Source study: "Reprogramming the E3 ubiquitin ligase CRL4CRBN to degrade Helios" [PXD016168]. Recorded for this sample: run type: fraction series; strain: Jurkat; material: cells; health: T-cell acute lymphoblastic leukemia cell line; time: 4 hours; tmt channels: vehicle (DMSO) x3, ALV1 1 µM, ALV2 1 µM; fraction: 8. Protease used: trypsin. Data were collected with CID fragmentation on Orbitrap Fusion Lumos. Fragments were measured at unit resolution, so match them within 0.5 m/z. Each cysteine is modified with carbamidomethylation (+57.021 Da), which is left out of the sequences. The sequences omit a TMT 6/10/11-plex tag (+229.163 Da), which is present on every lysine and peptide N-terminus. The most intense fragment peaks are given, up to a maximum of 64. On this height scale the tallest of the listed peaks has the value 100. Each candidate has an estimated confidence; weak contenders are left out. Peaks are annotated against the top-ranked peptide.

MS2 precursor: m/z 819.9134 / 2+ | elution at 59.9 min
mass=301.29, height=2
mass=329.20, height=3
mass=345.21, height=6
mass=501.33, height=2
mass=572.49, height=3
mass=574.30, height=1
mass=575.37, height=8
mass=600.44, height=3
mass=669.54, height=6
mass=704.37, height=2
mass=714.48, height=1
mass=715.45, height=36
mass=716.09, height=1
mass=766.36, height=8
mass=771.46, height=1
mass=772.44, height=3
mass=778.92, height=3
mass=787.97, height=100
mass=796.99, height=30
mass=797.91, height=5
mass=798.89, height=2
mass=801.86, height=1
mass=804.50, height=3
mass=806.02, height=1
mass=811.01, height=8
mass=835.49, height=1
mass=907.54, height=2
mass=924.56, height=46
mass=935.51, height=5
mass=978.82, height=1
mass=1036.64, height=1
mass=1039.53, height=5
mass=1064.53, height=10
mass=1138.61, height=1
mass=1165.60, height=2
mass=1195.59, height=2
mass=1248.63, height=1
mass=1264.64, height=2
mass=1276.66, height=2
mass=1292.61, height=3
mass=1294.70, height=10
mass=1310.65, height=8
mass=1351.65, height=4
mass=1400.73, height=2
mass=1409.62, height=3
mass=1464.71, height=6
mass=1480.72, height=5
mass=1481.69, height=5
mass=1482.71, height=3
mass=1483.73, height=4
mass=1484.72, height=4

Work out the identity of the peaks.
* 345.21 = y3 +GIR
* 575.37 = y5 +TE
* 924.56 = y8 +GYE
* 1039.53 = y9 +D
* 1195.59 = y11 +GV
* 1310.65 = y12 +S[+27.9949]
* 329.20 = b1 +V
* 501.33 = b3 +S[+27.9949]G
* 600.44 = b4 +V
* 715.45 = b5 +D
* 772.44 = b6 +G
* 935.51 = b7 +Y
* 1064.53 = b8 +E
* 1165.60 = b9 +T
* 1294.70 = b10 +E
* 1351.65 = b11 +G
* 1464.71 = b12 +I
* 1292.61 = y12-H2O
* 1276.66 = b10-H2O
* 301.29 = a1
* 572.49 = a4
* 811.01 = parent-H2O++

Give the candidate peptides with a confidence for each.
VS[+27.9949]GVDGYETEGIR
Estimated probability: 0.90

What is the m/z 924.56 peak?
Ion y8 is the peak at m/z 924.56: the last 8 residues (GYETEGIR), charge 1+.